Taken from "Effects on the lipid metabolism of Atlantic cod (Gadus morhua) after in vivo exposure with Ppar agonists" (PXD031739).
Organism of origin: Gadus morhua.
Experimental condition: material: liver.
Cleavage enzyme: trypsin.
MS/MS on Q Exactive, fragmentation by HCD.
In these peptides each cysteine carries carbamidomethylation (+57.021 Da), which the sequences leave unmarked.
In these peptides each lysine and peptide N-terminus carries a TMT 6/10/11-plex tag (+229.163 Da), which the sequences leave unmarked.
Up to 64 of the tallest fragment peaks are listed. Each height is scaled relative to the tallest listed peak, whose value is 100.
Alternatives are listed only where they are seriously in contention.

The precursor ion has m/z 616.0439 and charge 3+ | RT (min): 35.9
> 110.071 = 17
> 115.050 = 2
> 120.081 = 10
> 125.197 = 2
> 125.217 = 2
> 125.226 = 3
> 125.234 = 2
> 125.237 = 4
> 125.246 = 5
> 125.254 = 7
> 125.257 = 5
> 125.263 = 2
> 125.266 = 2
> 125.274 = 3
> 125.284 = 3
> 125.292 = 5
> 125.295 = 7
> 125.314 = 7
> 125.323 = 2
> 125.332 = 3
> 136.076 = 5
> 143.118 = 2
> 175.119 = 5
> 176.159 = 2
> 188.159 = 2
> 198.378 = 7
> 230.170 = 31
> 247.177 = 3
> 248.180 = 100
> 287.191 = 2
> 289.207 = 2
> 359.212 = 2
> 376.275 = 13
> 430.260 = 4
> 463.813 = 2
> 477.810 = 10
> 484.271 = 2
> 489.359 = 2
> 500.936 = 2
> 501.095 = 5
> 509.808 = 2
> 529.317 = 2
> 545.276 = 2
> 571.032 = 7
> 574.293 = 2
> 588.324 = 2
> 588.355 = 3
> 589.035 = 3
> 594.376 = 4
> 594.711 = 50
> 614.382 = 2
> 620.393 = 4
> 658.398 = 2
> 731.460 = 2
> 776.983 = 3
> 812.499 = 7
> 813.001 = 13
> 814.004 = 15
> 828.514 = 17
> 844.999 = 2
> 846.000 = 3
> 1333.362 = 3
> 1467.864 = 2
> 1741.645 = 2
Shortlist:
#1 GM(ox)NLKPGNALK	0.90
Modifications: oxidation on M2
Monoisotopic mass: 1845.1115 Da
Precursor mass error: -0.9 ppm
Explained intensity: 27%
Backbone bonds with an ion: 5 of 10
From protein: Leucine rich repeat containing 47 (A0A8C4ZMW9)
Position in protein: 378-388
Species: Gadus morhua
Order taken from the database: M2-K5, G7-A9
Peak identities: 376.275 (y1); 489.359 (y2); 731.460 (y5); 828.514 (y6); 287.191 (b1); 509.808 (b5++); 484.271 (b3-CH4SO); 594.711 (precursor-CH4SO+++); 230.170 (tag ion)